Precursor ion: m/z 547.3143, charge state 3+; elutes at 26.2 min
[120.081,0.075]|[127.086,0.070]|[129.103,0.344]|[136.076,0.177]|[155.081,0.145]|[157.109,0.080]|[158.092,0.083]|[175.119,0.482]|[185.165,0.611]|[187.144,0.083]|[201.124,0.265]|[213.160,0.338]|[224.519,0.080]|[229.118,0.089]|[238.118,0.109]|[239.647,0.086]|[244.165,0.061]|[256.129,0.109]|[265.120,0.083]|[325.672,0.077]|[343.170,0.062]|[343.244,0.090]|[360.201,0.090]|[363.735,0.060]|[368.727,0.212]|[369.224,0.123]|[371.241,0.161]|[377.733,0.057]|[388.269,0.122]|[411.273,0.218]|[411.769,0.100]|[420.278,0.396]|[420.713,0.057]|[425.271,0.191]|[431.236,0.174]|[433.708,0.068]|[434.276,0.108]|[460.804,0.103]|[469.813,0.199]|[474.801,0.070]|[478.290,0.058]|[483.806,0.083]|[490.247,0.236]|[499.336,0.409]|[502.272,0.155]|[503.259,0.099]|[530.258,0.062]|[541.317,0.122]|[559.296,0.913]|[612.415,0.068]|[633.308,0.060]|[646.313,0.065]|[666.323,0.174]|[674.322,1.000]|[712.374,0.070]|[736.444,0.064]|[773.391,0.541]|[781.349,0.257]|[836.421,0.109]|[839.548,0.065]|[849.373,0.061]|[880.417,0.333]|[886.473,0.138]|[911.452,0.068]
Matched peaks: y1 = 175.119 | y3 = 360.201 | y4 = 431.236 | y5 = 502.272 | y6 = 559.296 | y7 = 674.322 | y8 = 773.391 | y9 = 886.473 | b3 = 371.241 | b4 = 499.336 | b7^2 = 377.733 | b8^2 = 434.276 | b9^2 = 483.806 | b10^2 = 541.317 | y1-H2O = 157.109 | y1-NH3 = 158.092 | y3-NH3 = 343.170 | b7-H2O = 736.444 | b7-H2O^2 = 368.727 | b8-H2O^2 = 425.271 | b9-H2O^2 = 474.801 | a3 = 343.244 | internal PG-CO = 127.086 | internal PG = 155.081 | internal LV-CO = 185.165 | internal LV = 213.160 | internal PGT-H2O = 238.118 | internal PGT = 256.129
Shortlist:
  RTIKPGTLVDGAAGQR, very strong
PTMs: none
Precursor error: +2.8 ppm
Share of listed intensity explained: 59%
Cleavages seen: 10 of 15
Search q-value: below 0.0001
Order not shown by the fragments: R1-I3, P5-T7, G14-Q15

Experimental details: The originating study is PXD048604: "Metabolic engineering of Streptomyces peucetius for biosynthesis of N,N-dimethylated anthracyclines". The sample was sourced from Streptomyces peucetius subsp. caesius. Proteolysis: trypsin. Mass spectrometer: Q Exactive HF. Fragmentation method: HCD.